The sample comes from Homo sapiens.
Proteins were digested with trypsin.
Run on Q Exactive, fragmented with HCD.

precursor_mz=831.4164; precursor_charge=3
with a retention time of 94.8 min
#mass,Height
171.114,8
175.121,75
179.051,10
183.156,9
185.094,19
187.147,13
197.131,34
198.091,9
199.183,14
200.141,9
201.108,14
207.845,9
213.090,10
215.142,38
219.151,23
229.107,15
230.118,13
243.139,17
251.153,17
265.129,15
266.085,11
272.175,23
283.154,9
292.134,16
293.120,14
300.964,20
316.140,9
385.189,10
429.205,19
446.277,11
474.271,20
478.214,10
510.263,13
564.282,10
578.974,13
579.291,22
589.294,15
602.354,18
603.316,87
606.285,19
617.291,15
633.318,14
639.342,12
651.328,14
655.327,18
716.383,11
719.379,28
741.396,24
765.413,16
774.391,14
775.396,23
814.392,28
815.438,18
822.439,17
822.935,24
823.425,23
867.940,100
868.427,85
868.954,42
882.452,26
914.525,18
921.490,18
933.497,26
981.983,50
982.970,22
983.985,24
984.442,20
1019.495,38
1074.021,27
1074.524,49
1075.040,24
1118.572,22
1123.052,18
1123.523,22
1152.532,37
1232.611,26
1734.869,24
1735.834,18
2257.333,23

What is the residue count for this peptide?
The peptide is 22 residues long.

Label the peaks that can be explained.
175.12 [y1 +R], 606.29 [y6], 719.38 [y7 +I], 882.45 [y8 +Y], 1019.50 [y9 +H], 510.26 [y9^2], 1118.57 [y10 +V], 1232.61 [y11 +N], 1734.87 [y15], 867.94 [y15^2], 981.98 [y17^2 +PM], 1074.02 [y19^2 +PS], 215.14 [b2 +LT], 984.44 [b9], 197.13 [b2-18], 187.15 [a2], 1074.52 [y19^2 13C]

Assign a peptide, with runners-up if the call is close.
LTMPSPMPEYLNVHYIGESASR (very strong)

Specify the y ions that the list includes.
y1, y6, y7, y8, y9, y10, y11, y15, y17 and y19.

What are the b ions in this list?
b2 and b9.

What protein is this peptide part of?
Nuclear receptor subfamily 2 group C member 1 (NR2C1, P13056), residues 378 to 399.

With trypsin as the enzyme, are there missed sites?
None.